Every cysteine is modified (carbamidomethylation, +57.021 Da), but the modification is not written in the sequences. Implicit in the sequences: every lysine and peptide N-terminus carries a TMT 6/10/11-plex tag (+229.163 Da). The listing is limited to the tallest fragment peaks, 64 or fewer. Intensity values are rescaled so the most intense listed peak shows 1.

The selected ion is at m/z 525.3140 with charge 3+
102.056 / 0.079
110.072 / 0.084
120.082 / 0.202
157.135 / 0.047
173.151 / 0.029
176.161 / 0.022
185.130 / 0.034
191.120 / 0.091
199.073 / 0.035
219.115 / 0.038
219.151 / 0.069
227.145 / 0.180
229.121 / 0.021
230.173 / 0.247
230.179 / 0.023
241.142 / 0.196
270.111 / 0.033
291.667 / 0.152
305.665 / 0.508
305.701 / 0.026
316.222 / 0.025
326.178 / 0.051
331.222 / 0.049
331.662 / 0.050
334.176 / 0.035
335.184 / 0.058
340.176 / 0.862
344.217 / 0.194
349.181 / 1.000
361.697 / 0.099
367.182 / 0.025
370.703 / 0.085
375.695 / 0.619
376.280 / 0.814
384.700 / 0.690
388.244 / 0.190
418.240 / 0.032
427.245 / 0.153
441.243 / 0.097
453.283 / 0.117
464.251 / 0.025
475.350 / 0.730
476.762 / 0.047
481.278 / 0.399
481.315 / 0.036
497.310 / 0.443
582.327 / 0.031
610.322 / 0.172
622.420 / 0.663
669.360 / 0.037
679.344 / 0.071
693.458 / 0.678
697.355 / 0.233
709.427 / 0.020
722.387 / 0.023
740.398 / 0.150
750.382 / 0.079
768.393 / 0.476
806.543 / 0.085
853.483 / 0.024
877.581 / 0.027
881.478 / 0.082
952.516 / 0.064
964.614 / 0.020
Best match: NHESAIAFVK
P(correct): 99%
Molecular formula: C66[13C]8H118N16[15N]2O19; Calculated monoisotopic mass: 1572.9030 Da; Error: +10.9 ppm; Bond coverage: 9 of 9; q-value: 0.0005; Protein match: DUF4116 domain-containing protein (Dhaf_2043, B8FRU2); Order not fixed by the main ion series: none
Peaks accounted for: 376.280 is y1, 475.350 is y2, 622.420 is y3, 693.458 is y4, 806.543 is y5, 877.581 is y6, 964.614 is y7, 344.217 is b1, 481.278 is b2, 241.142 is b2(2+), 610.322 is b3, 305.665 is b3(2+), 697.355 is b4, 349.181 is b4(2+), 768.393 is b5, 384.700 is b5(2+), 881.478 is b6, 441.243 is b6(2+), 952.516 is b7, 476.762 is b7(2+), 464.251 is b2-NH3, 679.344 is b4-H2O, 340.176 is b4-H2O(2+), 750.382 is b5-H2O, 375.695 is b5-H2O(2+), 316.222 is a1, 453.283 is a2, 582.327 is a3, 669.360 is a4, 740.398 is a5, 853.483 is a6, 157.135 is AI-CO internal, 185.130 is AI internal, 191.120 is AF-CO internal, 219.115 is AF internal, 102.056 is E immonium, 110.072 is H immonium, 120.082 is F immonium, 230.173 is intact tag

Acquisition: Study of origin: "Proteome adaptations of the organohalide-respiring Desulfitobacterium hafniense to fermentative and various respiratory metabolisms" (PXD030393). Sample organism: Desulfitobacterium hafniense DCB-2. Sample details: strain: DCB-2; material: cells; extract: OFF-Gel peptide fraction; fraction: 09. Protease used: trypsin. Mass spectrometer Orbitrap Fusion Lumos, fragmentation HCD.